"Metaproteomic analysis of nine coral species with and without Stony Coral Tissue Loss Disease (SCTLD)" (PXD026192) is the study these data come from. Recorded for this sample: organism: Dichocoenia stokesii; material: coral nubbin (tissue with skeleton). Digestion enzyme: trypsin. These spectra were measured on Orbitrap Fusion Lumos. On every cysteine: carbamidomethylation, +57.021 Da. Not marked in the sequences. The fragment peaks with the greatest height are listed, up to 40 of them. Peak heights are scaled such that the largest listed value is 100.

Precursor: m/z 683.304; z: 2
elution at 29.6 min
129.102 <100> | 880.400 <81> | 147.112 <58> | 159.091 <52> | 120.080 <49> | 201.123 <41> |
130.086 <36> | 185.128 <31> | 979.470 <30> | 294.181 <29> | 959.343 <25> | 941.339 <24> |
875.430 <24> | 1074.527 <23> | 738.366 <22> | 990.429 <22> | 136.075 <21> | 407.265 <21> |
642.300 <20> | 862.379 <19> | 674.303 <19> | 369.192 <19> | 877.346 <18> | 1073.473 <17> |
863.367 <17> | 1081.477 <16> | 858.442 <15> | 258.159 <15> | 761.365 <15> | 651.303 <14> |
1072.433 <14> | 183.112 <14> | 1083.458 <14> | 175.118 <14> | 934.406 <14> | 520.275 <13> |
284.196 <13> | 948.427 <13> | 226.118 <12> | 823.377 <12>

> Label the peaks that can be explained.
- immonium F, 120.08
- y1-18, 129.10
- y1-17, 130.09
- y1, 147.11
- a2, 201.12
- y2, 294.18
- y3, 407.27
- precursor-64^2+, 651.30
- precursor-18^2+, 674.30
- y6, 738.37
- y7, 875.43
- b8-18, 941.34
- b8, 959.34
- b9, 1072.43

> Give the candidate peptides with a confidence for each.
EVM[+15.9949]DHESDLFK [0.99]